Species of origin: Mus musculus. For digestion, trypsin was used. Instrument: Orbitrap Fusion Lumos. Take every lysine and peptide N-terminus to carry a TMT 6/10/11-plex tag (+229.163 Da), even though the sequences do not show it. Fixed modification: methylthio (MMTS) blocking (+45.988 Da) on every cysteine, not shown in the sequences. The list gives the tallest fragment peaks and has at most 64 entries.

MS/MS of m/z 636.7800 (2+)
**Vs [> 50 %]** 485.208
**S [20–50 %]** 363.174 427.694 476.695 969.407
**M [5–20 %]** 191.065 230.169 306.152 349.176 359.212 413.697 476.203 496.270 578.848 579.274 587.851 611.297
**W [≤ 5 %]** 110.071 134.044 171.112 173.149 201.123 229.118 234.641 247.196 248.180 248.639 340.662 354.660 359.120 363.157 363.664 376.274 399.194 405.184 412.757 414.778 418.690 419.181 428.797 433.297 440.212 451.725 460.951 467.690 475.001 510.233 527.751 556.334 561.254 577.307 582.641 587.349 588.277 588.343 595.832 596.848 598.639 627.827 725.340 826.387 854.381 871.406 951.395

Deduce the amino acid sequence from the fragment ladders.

A precursor at m/z 636.7800 with charge 2+ means a neutral mass of 1271.545 Da.

b ions read from the N-terminal end; the starting point is a proton (1.007):
b1 359.212: +358.205 = E with the terminal +229.16
b2 496.270: +137.058 = H
b3 611.297: +115.027 = D
b4 725.340: +114.043 = N
b5 854.381: +129.041 = E
b6 969.407: +115.026 = D
What is left from the last b ion to MH+ less water: 285.14 = perhaps E + R, or V + W (order unknown)

Partial sequence: EHDNED<gap 285.14>.

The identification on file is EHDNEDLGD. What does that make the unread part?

LGD weighs 285.132, for the gap of 285.14.
The whole peptide comes to 1271.547 Da, against 1271.545 measured.

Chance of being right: 0.99
Fragment assignments: 110.071: immonium H, 134.044: y1, 171.112: internal LG, 191.065: y2, 201.123: internal DL-CO, 229.118: internal DL, 230.169: tag ion, 354.660: b4-NH3++, 359.120: internal DNE, 359.212: b1, 363.174: b4++, 418.690: b5-H2O++, 427.694: b5++, 476.203: b6-H2O++, 476.695: b6-NH3++, 485.208: b6++, 496.270: b2, 561.254: b8-H2O++, 611.297: b3, 725.340: b4, 826.387: a5, 854.381: b5, 951.395: b6-H2O, 969.407: b6